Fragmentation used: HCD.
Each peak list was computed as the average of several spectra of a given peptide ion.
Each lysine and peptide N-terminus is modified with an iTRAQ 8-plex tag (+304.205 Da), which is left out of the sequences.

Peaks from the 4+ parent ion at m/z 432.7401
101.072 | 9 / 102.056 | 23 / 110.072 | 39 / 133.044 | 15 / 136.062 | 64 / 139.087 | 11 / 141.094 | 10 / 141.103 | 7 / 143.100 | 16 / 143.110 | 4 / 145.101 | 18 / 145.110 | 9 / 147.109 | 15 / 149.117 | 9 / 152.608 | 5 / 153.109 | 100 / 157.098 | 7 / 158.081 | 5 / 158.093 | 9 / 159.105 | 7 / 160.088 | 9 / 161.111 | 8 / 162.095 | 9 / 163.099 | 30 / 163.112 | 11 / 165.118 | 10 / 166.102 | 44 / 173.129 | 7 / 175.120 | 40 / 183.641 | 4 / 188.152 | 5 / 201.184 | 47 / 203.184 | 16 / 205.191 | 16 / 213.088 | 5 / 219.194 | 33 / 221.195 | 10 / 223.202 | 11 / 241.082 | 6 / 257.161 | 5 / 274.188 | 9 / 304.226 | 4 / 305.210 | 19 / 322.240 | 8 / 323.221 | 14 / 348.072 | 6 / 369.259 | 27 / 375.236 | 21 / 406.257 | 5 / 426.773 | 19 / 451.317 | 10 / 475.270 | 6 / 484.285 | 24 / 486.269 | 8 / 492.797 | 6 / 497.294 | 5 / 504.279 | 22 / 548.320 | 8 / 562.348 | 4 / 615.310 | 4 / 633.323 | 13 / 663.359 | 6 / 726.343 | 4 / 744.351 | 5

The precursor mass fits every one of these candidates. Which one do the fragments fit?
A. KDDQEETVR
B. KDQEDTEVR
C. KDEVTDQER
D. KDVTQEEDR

A fits best.

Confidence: 99%
Assigned peaks:
mz,ion
175.120,y(1)+
274.188,y(2)+
375.236,y(3)+
504.279,y(4)+
633.323,y(5)+
369.259,b(1)++
426.773,b(2)++
484.285,b(3)++
548.320,b(4)++
158.093,y(1)-NH3+
257.161,y(2)-NH3+
486.269,y(4)-H2O+
615.310,y(5)-H2O+
744.351,y(6)-NH3+
101.072,immonium Q
102.056,immonium E
305.210,tag ion